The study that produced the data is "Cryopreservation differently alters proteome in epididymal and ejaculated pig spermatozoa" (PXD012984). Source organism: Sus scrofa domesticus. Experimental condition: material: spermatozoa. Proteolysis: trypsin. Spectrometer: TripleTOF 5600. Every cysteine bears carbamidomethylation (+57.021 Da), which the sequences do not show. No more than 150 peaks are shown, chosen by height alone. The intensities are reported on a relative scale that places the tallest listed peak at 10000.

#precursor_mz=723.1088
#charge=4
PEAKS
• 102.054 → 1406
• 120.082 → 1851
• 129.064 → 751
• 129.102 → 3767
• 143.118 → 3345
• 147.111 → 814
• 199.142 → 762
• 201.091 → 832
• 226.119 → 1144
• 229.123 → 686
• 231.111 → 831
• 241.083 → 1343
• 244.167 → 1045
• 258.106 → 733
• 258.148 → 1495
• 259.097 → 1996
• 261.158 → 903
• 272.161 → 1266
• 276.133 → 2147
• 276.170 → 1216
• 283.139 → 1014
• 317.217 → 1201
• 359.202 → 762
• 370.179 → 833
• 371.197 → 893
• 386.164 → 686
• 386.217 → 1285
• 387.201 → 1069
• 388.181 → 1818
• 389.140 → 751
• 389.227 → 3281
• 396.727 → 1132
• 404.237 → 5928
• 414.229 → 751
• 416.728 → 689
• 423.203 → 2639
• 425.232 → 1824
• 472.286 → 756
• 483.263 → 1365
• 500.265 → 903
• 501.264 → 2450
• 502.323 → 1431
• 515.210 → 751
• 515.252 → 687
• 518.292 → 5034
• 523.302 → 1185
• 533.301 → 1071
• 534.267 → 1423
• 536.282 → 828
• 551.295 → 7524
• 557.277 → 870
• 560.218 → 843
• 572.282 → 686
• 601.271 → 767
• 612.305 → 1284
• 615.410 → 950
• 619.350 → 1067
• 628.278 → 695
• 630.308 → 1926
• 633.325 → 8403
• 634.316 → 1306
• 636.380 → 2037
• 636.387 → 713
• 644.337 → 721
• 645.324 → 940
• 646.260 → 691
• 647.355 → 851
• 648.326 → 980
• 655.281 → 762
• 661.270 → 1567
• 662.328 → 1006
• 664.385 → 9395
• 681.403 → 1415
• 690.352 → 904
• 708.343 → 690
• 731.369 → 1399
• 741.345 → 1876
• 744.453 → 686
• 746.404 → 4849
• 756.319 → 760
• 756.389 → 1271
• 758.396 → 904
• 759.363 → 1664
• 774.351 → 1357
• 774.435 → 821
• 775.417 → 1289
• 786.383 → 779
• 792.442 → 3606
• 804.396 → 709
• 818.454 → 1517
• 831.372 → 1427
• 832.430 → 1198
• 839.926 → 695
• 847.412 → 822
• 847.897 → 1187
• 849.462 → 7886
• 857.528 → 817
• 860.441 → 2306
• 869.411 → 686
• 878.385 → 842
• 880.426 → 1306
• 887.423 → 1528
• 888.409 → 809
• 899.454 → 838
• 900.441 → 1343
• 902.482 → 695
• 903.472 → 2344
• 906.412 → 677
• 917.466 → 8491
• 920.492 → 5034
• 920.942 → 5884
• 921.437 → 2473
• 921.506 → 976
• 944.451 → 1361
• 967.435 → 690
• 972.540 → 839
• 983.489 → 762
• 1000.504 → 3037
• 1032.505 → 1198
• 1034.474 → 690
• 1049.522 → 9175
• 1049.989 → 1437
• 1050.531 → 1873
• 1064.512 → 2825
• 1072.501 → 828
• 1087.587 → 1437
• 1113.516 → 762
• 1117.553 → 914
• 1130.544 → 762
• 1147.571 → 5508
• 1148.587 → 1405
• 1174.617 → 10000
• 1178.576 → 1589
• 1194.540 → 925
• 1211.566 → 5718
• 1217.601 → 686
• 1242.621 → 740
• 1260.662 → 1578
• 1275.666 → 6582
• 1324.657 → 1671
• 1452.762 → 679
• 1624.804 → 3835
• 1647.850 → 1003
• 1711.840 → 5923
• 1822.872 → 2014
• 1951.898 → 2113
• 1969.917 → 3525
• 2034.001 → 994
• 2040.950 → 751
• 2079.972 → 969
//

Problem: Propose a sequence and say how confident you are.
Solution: KFQFIQGAEESGDKIFM(ox)GNLDNSGLK
ID confidence: high, 99%
Close rivals: none close

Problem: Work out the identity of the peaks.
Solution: imm(E) (102.05); imm(F) (120.08); y1-H2O (129.10); y1 (147.11); internal-GAE (258.11); internal-FI (261.16); internal-FQ (276.13); b2 (276.17); y3 (317.22); internal-QGAE (386.16); b3-H2O (386.22); b3-NH3 (387.20); internal-SGDK (388.18); b6++ (396.73); b3 (404.24); b7-NH3++ (416.73); internal-FQF (423.20); b7++ (425.23); y5-NH3 (501.26); y5 (518.29); a4 (523.30); b4-NH3 (534.27); b4 (551.30); y6 (633.33); a5 (636.39); b5-NH3 (647.36); b5 (664.39); y7 (746.40); b6-H2O (774.44); b6-NH3 (775.42); b6 (792.44); y15-NH3++ (804.40); b7-NH3 (832.43); b15++ (839.93); y16-H2O++ (847.41); y16-NH3++ (847.90); b7 (849.46); y8 (860.44); y9-H2O (899.45); y9-NH3 (900.44); b8-H2O (902.48); b8-NH3 (903.47); y9 (917.47); b8 (920.49); y17++ (920.94); y17++ isotope (921.44); y10-CH4SO (1000.50); b9-NH3 (1032.51); b9 (1049.52); b9 isotope (1050.53); y10 (1064.51); b19++ (1072.50); y21++ (1113.52); y11-CH4SO (1147.57); b10 (1178.58); y11-NH3 (1194.54); y11 (1211.57); y12-CH4SO (1260.66); y12 (1324.66); y13 (1452.76); y15 (1624.80); y16 (1711.84); y17-H2O (1822.87); y18-H2O (1951.90); y18 (1969.92); y19 (2040.95); y20-H2O (2079.97)

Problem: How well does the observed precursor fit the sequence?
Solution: A theoretical m/z of 723.1076 puts the error at +1.6 ppm.

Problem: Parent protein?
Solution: Lactadherin (MFGE8, P79385), residues 189 to 214; the same sequence is also encoded elsewhere (other genes: 6).